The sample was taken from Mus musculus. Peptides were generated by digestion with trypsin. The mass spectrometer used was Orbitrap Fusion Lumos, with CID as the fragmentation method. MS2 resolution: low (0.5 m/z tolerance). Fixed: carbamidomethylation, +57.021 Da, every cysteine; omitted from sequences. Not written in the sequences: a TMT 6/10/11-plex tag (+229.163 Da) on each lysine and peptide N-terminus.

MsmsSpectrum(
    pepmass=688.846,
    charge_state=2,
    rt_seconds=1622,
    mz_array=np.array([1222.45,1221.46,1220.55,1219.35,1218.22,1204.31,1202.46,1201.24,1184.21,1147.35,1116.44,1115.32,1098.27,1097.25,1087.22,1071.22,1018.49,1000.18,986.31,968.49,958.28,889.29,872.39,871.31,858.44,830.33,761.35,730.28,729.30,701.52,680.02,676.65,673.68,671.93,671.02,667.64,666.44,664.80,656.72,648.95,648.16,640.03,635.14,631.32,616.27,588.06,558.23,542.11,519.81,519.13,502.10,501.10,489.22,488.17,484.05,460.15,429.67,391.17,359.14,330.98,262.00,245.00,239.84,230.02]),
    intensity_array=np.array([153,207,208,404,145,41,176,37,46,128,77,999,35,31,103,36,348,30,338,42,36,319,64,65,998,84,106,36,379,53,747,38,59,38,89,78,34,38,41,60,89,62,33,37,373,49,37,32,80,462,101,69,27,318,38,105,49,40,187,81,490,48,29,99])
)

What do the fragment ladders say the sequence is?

The precursor, m/z 688.846 with charge state 2+, has neutral mass 1375.677 Da.

Start at 19.018 (water plus a proton) and follow the y series from the C-terminus:
y2 262.00: +242.98 = possibly D + Q, or E + N, or G + W, or R + S (order not shown)
y3 391.17: +129.17 = E
y4 519.13: +127.96 = Q
y5 648.16: +129.03 = E
y6 761.35: +113.19 = L/I
y7 889.29: +127.94 = Q
y8 1018.49: +129.20 = E
The gap from the last y ion to the whole peptide (MH+) is 358.19, which corresponds to E with the terminal +229.16

Reading from the N-terminal end, the b series starts at a proton (1.007):
b1 359.14: +358.13 = E with the terminal +229.16
b2 488.17: +129.03 = E
b3 616.27: +128.10 = Q
b4 729.30: +113.03 = L/I
b5 858.44: +129.14 = E
b6 986.31: +127.87 = Q
b7 1115.32: +129.01 = E
b8 1202.46: +87.14 = S
How far from the last b ion to MH+ minus water? 156.21 = R

The match is the peptide EEQLEQESR. Its calculated mass is 1375.678 Da. Caveat: nothing in these steps tells L from I.

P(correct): 99%
Fragment annotation: 1115.32 [b7] | 858.44 [b5] | 680.02 [parent-H2O^2] | 262.00 [y2] | 519.13 [y4] | 729.30 [b4] | 616.27 [b3] | 1018.49 [y8] | 986.31 [b6] | 889.29 [y7] | 488.17 [b2] | 359.14 [b1] | 1202.46 [b8] | 761.35 [y6] | 460.15 [a2] | 502.10 [y4-NH3] | 648.16 [y5] | 830.33 [a5] | 330.98 [a1] | 1116.44 [b7 isotope] | 501.10 [y4-H2O] | 871.31 [y7-H2O] | 245.00 [y2-NH3] | 968.49 [b6-H2O] | 391.17 [y3] | 730.28 [b4 isotope] | 1098.27 [b7-NH3] | 489.22 [b2 isotope]